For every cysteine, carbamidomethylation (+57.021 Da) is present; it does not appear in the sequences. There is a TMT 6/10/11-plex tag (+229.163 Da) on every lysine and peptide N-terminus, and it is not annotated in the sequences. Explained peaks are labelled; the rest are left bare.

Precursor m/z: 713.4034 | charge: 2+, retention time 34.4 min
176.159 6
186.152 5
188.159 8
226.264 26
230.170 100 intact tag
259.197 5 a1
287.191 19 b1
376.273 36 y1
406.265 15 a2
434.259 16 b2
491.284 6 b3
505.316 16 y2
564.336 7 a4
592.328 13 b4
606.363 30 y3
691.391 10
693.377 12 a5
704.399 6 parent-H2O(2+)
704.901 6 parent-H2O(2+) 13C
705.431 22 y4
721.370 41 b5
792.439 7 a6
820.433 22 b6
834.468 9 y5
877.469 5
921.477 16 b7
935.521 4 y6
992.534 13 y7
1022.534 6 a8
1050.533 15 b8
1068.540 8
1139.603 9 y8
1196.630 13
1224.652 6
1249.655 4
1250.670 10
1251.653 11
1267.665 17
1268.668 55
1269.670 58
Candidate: GFGTEVTEK (confidence 99%)
Modifications: only the fixed ones
Monoisotopic mass: 1424.7917 Da
Mass error: +0.4 ppm
Share of listed intensity explained: 65%
Bonds covered: 8 of 8
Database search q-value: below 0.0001
From protein: Ethanolamine kinase 1 (ETNK1, Q9HBU6)
Position in protein: 382-390
Species: Homo sapiens
Stretches of unproven order: none

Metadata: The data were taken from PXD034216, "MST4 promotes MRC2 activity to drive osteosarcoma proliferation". In terms of species, the sample is from Homo sapiens. Sample conditions: strain: SaOS-2; material: osteosarcoma cells; tmt mix: MST4 overexpression and empty vector control, three replicates each. enzyme=trypsin. Run on Orbitrap Fusion, fragmented with HCD.